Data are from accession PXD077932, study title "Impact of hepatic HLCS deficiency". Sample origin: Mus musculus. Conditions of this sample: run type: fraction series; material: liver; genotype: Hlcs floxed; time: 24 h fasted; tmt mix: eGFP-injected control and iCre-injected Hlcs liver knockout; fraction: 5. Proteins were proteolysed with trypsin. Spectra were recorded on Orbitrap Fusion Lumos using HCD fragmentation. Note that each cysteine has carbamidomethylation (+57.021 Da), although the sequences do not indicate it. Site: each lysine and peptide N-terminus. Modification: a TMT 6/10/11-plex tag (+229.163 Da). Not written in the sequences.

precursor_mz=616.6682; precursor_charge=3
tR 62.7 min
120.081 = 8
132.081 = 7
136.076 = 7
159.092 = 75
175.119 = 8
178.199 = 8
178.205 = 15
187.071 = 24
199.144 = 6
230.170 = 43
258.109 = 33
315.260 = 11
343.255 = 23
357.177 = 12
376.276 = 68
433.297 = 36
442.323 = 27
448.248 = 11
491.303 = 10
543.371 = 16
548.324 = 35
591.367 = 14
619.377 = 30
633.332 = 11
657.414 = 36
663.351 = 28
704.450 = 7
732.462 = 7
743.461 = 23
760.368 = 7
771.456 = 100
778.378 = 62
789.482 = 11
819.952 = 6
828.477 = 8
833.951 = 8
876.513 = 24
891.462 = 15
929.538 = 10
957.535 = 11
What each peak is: 376.276: y1 +K | 491.303: y2 +D | 548.324: y3 +G | 663.351: y4 +D | 778.378: y5 +D | 891.462: y6 +L | 343.255: b1 +I | 442.323: b2 +V | 543.371: b3 +T | 657.414: b4 +N | 771.456: b5 +N | 957.535: b6 +W | 760.368: y5-18 | 315.260: a1 | 743.461: a5 | 929.538: a6 | 159.092: imm. W | 230.170: cleaved tag
Call: IVTNNWLDDGDK, probability 99%
Modifications: only the fixed ones | Organism: Mus musculus | Observed mass: 1846.983 Da | Peptide ends: one end was not made by the enzyme | Order not fixed by the main ion series: none